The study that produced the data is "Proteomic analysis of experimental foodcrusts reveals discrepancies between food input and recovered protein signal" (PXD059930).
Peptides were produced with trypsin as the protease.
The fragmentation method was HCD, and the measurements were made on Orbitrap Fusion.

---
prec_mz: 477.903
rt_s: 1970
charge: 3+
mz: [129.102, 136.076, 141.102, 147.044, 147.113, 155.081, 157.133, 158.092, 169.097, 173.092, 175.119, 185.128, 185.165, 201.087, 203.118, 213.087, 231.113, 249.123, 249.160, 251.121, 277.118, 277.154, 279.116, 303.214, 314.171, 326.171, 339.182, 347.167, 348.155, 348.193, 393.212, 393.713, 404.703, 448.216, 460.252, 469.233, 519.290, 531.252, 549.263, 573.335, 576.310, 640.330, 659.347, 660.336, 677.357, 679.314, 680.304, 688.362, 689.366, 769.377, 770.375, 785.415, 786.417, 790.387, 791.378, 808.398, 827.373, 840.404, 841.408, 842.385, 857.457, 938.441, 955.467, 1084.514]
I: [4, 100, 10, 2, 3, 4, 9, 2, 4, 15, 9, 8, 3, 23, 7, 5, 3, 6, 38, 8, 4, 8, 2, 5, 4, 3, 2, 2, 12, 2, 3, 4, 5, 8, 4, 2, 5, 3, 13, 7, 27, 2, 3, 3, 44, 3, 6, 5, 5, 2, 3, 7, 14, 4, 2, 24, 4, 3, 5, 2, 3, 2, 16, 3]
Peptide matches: {"YLAEFMTGSERK": "99%"}
Modified residues: none
Molecular formula: C63H98N16O20S
Intensity explained: 71%
Organism: Beta vulgaris
Precursor neutral mass: 1430.687 Da
Peak assignments: 129.102 y(1)-H2O+, 136.076 imm. Y, 147.113 y(1)+, 157.133 int. LA-CO, 173.092 int. AE-CO, 185.128 int. LA, 201.087 int. AE, 249.123 int. EF-CO, 249.160 a(2)+, 251.121 int. FM-CO, 277.118 int. EF, 277.154 b(2)+, 279.116 int. FM, 303.214 y(2)+, 314.171 int. LAE, 339.182 y(6)++, 348.155 int. AEF, 348.193 b(3)+, 404.703 y(7)++, 469.233 y(8)-H2O++, 519.290 y(4)+, 576.310 y(5)+, 659.347 y(6)-H2O+, 660.336 y(6)-NH3+, 677.357 y(6)+, 790.387 y(7)-H2O+, 791.378 y(7)-NH3+, 808.398 y(7)+, 938.441 y(8)-NH3+, 955.467 y(8)+, 1084.514 y(9)+